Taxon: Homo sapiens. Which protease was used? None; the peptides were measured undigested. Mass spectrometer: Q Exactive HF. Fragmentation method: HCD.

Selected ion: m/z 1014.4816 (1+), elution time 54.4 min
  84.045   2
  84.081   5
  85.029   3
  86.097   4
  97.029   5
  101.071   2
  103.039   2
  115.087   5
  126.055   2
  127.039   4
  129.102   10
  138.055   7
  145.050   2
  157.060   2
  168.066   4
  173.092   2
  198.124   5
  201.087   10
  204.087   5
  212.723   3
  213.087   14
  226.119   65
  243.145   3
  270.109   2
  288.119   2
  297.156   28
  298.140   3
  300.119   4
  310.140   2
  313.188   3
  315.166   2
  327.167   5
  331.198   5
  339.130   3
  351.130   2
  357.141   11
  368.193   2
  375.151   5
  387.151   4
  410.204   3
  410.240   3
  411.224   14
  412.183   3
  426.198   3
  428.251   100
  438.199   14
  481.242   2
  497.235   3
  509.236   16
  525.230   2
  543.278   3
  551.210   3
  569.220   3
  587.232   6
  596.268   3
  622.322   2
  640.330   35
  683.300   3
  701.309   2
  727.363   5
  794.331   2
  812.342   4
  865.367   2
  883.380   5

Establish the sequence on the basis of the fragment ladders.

The precursor ion (m/z 1014.4816, charge 1+) has a neutral mass of 1013.474 Da.

The y ladder begins at 19.018 (water plus a proton) and is read from the C-terminus:
y(n) 331.198: +312.180 = a gap of unknown composition
y(n) 428.251: +97.053 = P
y(n) 543.278: +115.027 = D
y(n) 640.330: +97.052 = P
y(n) 727.363: +87.033 = S
Taking the last y ion from MH+ leaves 287.12 = a gap consistent with T + W

The b-ion series, read from the N-terminus, with a start of 1.007 (one proton):
b2 201.087: +200.080 = a gap consistent with A + E, or C + P
b3 288.119: +87.032 = S
b4 375.151: +87.032 = S
b6 587.232: +212.081 = a gap consistent with D + P
b8 812.342: +225.110 = a gap consistent with P + Q
b9 883.380: +71.038 = A
Spacing between the final b ion and MH+ minus water: 113.09 = L/I

Between the cleavages of b 812.342 and y 331.198, by the precursor mass: 128.05 = Q

That gives [gap 200.080]SSPDPQAL; these steps do not settle the rest. L is written for L/I.

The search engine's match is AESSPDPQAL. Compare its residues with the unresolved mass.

Gap 200.080 -> AE (200.080)
Peptide mass: 1013.467 Da (calculated).

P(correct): 99%
What each peak is: 331.198 = y(3), 428.251 = y(4), 543.278 = y(5), 640.330 = y(6), 727.363 = y(7), 201.087 = b(2), 288.119 = b(3), 375.151 = b(4), 587.232 = b(6), 812.342 = b(8), 883.380 = b(9), 313.188 = y(3)-18, 410.240 = y(4)-18, 622.322 = y(6)-18, 569.220 = b(6)-18, 794.331 = b(8)-18, 865.367 = b(9)-18, 173.092 = a(2), 297.156 = int. PQA, 300.119 = int. SPD, 310.140 = int. PDP, 387.151 = int. SSPD, 412.183 = int. DPQA, 438.199 = int. PDPQ, 509.236 = int. PDPQA, 84.045 = Imm-E-18, 86.097 = Imm-L/I, 101.071 = Imm-Q